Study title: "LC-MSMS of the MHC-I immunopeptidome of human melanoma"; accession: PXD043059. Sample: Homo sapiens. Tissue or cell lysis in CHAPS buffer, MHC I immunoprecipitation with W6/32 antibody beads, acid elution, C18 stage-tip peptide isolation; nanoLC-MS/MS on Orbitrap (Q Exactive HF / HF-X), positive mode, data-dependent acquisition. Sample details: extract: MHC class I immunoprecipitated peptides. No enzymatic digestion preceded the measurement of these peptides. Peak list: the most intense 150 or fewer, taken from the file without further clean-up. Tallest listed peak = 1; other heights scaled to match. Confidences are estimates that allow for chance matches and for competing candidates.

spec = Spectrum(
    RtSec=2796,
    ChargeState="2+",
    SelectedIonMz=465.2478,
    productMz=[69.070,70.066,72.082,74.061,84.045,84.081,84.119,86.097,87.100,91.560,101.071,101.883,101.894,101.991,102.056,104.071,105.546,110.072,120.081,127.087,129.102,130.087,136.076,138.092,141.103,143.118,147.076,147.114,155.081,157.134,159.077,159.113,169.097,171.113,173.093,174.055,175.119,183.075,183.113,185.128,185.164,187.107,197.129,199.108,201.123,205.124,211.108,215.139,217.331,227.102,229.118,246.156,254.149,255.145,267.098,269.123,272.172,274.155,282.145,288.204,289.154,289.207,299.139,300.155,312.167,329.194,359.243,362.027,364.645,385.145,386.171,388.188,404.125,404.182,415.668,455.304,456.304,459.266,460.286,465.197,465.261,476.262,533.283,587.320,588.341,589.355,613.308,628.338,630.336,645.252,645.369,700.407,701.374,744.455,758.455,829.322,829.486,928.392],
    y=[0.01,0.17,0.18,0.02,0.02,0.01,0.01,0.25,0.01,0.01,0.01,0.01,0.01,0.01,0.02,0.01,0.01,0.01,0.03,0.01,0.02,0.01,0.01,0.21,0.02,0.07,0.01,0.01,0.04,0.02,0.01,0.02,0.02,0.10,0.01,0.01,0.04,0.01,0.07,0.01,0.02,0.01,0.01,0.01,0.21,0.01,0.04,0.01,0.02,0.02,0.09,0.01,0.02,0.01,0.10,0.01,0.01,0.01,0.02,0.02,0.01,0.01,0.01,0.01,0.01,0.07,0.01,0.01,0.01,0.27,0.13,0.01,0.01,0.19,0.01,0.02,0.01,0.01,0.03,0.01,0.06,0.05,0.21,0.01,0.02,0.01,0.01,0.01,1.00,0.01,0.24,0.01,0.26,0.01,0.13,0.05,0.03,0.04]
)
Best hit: EVAPGFGPR
Estimated probability: 99%
Mods: none
Monoisotopic mass: 928.4767 Da
Error: +4.7 ppm
Intensity explained: 54%
Bonds covered: 7 of 8
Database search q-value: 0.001
Protein match: Actin filament-associated protein 1-like 1 (AFAP1L1, Q8TED9)
Location: 467-475
Organism: Homo sapiens
Measured neutral mass: 928.481 Da
Stretches of unproven order: E1-V2
Fragment ions: 70.066 -> imm. P; 72.082 -> imm. V; 84.045 -> imm. E-H2O; 102.056 -> a1; 120.081 -> imm. F; 127.087 -> internal-PG-CO; 141.103 -> internal-AP-CO; 143.118 -> internal-VA-CO; 155.081 -> internal-PG; 169.097 -> internal-AP; 171.113 -> internal-VA; 175.119 -> y1; 201.123 -> a2; 211.108 -> b2-H2O; 229.118 -> b2; 255.145 -> y2-NH3; 272.172 -> y2; 282.145 -> b3-H2O; 300.155 -> b3; 312.167 -> y3-NH3; 329.194 -> y3; 476.262 -> y4; 533.283 -> y5; 613.308 -> y6-NH3; 630.336 -> y6; 701.374 -> y7